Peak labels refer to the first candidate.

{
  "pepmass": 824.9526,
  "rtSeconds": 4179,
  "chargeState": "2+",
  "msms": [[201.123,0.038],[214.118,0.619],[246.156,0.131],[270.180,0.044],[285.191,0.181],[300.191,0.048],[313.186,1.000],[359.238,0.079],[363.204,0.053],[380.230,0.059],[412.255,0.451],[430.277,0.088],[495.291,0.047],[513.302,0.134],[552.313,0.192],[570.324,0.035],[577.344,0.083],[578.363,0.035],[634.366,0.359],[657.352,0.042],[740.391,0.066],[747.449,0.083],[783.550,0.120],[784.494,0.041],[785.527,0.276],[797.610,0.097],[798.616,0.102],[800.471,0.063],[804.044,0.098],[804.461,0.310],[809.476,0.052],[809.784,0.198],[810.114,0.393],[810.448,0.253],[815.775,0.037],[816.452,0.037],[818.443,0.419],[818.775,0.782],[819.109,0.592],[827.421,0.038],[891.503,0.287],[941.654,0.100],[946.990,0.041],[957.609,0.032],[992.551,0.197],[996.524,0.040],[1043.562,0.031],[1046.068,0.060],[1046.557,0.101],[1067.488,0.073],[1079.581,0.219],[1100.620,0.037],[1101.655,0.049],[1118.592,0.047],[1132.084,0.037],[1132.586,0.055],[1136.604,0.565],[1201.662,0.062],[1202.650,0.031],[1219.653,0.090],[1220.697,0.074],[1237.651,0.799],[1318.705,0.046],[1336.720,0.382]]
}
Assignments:
int. VT: 201.123
b2: 214.118
y2: 246.156
int. AVV: 270.180
a3: 285.191
int. VVT: 300.191
b3: 313.186
y3: 359.238
b4: 412.255
y4: 430.277
b5-H2O: 495.291
b5: 513.302
b6-H2O: 552.313
b6: 570.324
y5: 577.344
y6: 634.366
b7: 657.352
b8-H2O: 740.391
y7: 747.449
b9-H2O: 827.421
y9: 891.503
y10: 992.551
y11: 1079.581
y12-H2O: 1118.592
y12: 1136.604
y13: 1237.651
y14-H2O: 1318.705
y14: 1336.720
First choice: [Carbamyl]-VAVVTGSTSGIGFAIAR
Estimated confidence: 99%
Other possibilities: none found
Modifications: carbamylation on the N-terminus
Theoretical neutral mass: 1647.8944 Da
Mass error: -2.3 ppm
Backbone bonds with an ion: 13 of 16
From protein: Dehydrogenase/reductase SDR family member 2, mitochondrial (DHRS2, Q13268)
Position in protein: 38-54
Species: Homo sapiens
Residues the ladder does not order: V1-A2, S9-G10, A16-R17

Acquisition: Sample source (organism): Homo sapiens. Proteolytic enzyme: trypsin. The experiment used HCD for fragmentation.